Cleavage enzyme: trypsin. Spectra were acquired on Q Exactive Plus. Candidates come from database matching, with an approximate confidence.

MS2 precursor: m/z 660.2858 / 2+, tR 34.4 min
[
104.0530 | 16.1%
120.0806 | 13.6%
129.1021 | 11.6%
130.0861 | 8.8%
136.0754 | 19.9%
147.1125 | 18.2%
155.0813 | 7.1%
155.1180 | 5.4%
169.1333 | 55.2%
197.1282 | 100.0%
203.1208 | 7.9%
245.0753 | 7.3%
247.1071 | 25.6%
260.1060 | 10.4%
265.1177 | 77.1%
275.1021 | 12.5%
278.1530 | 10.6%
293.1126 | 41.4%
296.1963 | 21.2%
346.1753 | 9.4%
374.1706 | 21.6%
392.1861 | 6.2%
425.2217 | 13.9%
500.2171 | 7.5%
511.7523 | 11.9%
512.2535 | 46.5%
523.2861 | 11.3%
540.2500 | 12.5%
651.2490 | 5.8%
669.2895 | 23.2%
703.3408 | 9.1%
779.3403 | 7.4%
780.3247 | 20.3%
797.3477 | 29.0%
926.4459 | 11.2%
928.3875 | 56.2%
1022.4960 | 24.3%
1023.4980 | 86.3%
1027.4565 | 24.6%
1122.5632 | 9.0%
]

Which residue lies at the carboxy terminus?
The residue is lysine (K).

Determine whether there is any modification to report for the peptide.
None to report.

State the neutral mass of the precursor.
Using (m/z − 1.00728) × 2, the mass is 1318.557 Da.

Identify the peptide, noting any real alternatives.
EYVMQEDFMK
Probability correct: 99%

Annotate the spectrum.
265.1177 (a2); 928.3875 (y7); 293.1126 (b2); 797.3477 (y6); 1027.4565 (y8); 669.2895 (y5); 374.1706 (b3-18); 780.3247 (b6); 136.0754 (immonium Y); 147.1125 (y1); 104.0530 (immonium M); 425.2217 (y3); 120.0806 (immonium F); 540.2500 (y4); 275.1021 (b2-18); 129.1021 (y1-18); 278.1530 (y2); 260.1060 (internal MQ); 130.0861 (y1-17); 779.3403 (y6-18); 245.0753 (internal ED)

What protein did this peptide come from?
AAA+ ATPase domain-containing protein (NEZAVI_LOCUS6399, A0A9P0H6L8), residues 366 to 375.